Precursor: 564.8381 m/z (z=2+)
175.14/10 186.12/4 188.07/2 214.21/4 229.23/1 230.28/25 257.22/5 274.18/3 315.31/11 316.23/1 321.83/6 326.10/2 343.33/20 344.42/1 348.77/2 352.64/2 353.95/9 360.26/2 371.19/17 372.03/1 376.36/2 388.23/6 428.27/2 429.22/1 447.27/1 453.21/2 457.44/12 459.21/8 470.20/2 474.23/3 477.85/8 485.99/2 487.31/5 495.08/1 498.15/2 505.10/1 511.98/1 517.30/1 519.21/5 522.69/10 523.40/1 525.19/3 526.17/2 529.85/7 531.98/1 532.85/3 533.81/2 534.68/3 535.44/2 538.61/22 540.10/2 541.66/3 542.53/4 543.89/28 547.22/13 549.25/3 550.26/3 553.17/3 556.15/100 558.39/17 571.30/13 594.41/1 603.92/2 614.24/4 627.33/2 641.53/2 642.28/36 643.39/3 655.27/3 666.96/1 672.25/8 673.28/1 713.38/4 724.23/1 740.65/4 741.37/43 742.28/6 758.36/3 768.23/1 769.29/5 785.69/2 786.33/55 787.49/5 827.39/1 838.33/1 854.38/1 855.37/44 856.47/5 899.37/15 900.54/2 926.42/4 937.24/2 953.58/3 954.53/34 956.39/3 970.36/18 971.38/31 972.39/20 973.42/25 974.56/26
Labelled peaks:
556.15: p-H2O^2
786.33: y7
855.37: b6
741.37: b5
642.28: b4
954.53: b7
343.33: b1
558.39: y5
371.19: y3-NH3
571.30: b3
457.44: b2
315.31: a1
175.14: y1
672.25: y6
742.28: b5 13C
388.23: y3
769.29: y7-NH3
487.31: y4
856.47: b6 13C
257.22: y2-NH3
787.49: y7 13C
713.38: a5
553.17: b3-H2O
274.18: y2
655.27: y6-NH3
643.39: b4 13C
372.03: y3-NH3 13C
673.28: y6 13C
Hits:
* [+229.1629]-INNAVNVR	99%
Theoretical neutral mass: 1127.6614 Da | Intensity explained: 54% | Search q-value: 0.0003 | From protein: Threonine--tRNA ligase 2, cytoplasmic (Tars3, Q8BLY2) | Protein positions: 749-756 | Taxon: Mus musculus | Precursor neutral mass: 1127.662 Da

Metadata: Sample organism: Mus musculus. Digested with trypsin. Fragmentation by CID. Fragment masses are of low resolution, good to about 0.5 m/z.